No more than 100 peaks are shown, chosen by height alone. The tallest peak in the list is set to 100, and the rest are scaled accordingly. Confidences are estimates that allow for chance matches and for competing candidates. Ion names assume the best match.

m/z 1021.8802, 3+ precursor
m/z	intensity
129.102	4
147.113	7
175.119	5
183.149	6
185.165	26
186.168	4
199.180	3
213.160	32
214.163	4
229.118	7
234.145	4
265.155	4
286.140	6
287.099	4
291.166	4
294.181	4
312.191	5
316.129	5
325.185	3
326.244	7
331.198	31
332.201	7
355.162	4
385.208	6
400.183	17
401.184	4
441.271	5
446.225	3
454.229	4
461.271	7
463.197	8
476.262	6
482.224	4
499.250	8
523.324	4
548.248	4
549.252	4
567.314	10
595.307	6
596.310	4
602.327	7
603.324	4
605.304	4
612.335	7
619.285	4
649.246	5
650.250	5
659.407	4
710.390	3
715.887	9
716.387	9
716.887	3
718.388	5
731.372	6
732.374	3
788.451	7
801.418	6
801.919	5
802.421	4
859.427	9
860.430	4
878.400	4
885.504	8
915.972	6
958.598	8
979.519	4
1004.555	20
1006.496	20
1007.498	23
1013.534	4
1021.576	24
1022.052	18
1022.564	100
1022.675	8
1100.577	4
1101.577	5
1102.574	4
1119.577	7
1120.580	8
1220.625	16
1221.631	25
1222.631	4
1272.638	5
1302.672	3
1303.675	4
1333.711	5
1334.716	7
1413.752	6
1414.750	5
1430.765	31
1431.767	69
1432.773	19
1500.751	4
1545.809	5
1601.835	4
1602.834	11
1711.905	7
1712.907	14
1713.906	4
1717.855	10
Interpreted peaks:
  147.11 y1
  234.15 y2
  331.20 y3
  446.23 y4
  602.33 y5
  731.37 y6
  859.43 y7
  1006.50 y8
  1119.58 y9
  1220.63 y10
  1333.71 y11
  1430.77 y12
  715.89 y12^2
  1601.84 y14
  801.42 y14^2
  129.10 y1-H2O
  1101.58 y9-H2O
  1712.91 b17-H2O
  286.14 int IN[+0.9840]G
  287.10 int N[+0.9840]GN
  294.18 int PIT-H2O
  312.19 int PIT
  325.19 int NPI
  326.24 int LVI
  385.21 int VIN[+0.9840]G
  400.18 int IN[+0.9840]GN
  441.27 int LVIN[+0.9840]
  332.20 y3 isotope
  401.18 int IN[+0.9840]GN isotope
  716.39 y12^2 isotope
  716.89 y12^2 2nd isotope
  732.37 y6 isotope
  801.92 y14^2 isotope
  802.42 y14^2 2nd isotope
  860.43 y7 isotope
  1007.50 y8 isotope
  1102.57 y9-H2O isotope
  1120.58 y9 isotope
  1334.72 y11 isotope
  1713.91 b17-H2O isotope
Best hit: HGTVKAENGKLVIN[+0.9840]GNPITIFQERDPSK
P(correct): 0.95
Lower-ranked matches: none
Molecular formula: C134H219N39O43
Precursor error: +1.3 ppm
Intensity explained: 35%
Bond coverage: 13 of 27
Source protein: Glyceraldehyde-3-phosphate dehydrogenase (GAPDH, P04406)
Stretches of unproven order: H1-N14, G15-N16

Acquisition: The sample comes from Homo sapiens. Sample conditions: clinical group: histologically normal; time: fetal; material: brain; extract: basic reversed-phase peptide fractionation; method: basic reversed-phase fractionation, LTQ Orbitrap Elite; fraction: 15. Fragmented using HCD.